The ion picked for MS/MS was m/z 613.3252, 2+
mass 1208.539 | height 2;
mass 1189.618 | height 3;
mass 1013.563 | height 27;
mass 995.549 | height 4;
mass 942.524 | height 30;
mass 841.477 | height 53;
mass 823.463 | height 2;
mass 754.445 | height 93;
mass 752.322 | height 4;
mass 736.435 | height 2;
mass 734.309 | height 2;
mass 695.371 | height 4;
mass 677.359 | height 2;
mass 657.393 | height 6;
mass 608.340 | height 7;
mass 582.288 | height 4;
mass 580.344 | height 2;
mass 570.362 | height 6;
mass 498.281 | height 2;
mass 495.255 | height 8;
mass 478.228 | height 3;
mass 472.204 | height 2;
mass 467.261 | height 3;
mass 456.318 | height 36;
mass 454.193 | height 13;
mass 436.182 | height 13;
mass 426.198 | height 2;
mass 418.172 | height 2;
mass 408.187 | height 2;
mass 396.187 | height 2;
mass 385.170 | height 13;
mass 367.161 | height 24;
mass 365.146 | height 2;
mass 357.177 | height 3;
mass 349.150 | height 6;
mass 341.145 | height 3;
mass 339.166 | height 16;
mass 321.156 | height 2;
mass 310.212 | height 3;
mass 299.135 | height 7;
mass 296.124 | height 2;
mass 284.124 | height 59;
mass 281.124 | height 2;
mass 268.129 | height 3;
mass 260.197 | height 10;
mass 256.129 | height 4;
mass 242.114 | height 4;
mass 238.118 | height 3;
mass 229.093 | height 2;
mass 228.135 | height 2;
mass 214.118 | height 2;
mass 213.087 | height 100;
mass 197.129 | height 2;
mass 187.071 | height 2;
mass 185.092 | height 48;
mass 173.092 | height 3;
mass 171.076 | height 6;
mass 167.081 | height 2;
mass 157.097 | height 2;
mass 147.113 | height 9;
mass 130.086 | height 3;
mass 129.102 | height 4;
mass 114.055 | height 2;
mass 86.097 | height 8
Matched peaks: y1 (147.113) | y2 (260.197) | y4 (456.318) | y5 (570.362) | y6 (657.393) | y7 (754.445) | y8 (841.477) | y9 (942.524) | y10 (1013.563) | b2 (213.087) | b3 (284.124) | b4 (385.170) | b5 (472.204) | y1-H2O (129.102) | y1-NH3 (130.086) | y7-H2O (736.435) | y8-H2O (823.463) | y10-H2O (995.549) | y10-H2O^2 (498.281) | b4-H2O (367.161) | b5-H2O (454.193) | b8-H2O (752.322) | a2 (185.092) | a3 (256.129) | a4 (357.177) | int(AT) (173.092) | int(DA) (187.071) | int(PV) (197.129) | int(PSN-H2O) (281.124) | int(PSN) (299.135) | int(PVL) (310.212) | int(PSNP) (396.187) | int(PSNPV) (495.255) | int(PSNPVL) (608.340) | immonium L/I (86.097)
Sequence: [+26.0157]-ADATSPSNPVLK (0.85) or something unlisted (0.15)
Theoretical neutral mass: 1224.6350 Da; Bonds covered: 9 of 11; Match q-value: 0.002; Protein: Uncharacterized protein (NVIE_016740, A0A060HS03); Protein positions: 1089-1100; Organism: Nitrososphaera viennensis

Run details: Source organism: Nitrososphaera viennensis EN76. The proteins had been digested by trypsin. MS instrument: Q Exactive HF. The software merged each recognised isotope cluster into one peak at charge 1.